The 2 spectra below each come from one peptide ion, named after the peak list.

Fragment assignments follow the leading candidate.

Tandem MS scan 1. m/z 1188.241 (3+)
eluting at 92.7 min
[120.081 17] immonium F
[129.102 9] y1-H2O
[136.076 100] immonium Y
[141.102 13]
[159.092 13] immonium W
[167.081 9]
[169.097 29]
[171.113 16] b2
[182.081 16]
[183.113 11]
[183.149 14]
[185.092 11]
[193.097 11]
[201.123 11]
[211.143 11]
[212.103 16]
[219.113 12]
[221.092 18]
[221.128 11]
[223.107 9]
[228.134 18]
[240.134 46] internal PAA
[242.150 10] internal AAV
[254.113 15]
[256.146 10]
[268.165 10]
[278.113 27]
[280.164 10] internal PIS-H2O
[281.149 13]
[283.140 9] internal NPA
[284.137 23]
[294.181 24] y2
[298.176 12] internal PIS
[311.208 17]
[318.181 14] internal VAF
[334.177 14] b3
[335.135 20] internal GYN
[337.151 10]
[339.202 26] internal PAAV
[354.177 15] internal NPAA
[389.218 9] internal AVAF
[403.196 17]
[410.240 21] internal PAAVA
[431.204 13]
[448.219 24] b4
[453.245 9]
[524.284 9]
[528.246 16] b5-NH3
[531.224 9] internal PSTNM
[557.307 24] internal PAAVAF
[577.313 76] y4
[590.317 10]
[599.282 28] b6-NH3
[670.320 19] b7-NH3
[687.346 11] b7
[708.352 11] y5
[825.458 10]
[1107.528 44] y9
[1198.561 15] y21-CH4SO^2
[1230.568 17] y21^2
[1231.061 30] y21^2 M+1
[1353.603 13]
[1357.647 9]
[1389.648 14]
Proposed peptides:
1. IGYNPAAVAFVPISGWHGDNM[Oxidation]LEPSTNMPWFK 90%
Intensity explained: 61%
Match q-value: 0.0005
Observed mass: 3561.701 Da

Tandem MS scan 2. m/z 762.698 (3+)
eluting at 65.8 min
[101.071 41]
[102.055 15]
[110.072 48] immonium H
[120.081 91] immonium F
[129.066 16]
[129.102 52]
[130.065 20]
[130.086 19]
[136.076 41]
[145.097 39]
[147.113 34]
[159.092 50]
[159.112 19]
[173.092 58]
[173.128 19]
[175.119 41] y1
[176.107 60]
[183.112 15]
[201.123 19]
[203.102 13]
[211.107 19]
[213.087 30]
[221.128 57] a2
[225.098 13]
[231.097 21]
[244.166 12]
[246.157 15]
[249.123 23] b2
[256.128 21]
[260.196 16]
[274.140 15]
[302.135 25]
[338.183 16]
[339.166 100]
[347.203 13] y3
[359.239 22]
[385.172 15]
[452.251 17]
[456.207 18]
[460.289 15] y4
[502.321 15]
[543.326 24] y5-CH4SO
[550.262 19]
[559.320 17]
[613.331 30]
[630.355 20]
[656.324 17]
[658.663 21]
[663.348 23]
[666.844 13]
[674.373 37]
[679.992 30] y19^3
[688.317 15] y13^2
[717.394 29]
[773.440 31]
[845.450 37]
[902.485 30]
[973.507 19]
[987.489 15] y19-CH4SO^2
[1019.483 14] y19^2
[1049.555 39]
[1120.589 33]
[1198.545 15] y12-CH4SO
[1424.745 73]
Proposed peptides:
1. FTPDLSHLLSGSDDGHM[Oxidation]IATR 90%
Intensity explained: 22%
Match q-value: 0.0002
Observed mass: 2285.072 Da

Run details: Sample origin: Drosophila melanogaster. Cleaved with trypsin. How were the spectra acquired? On Q Exactive, using HCD.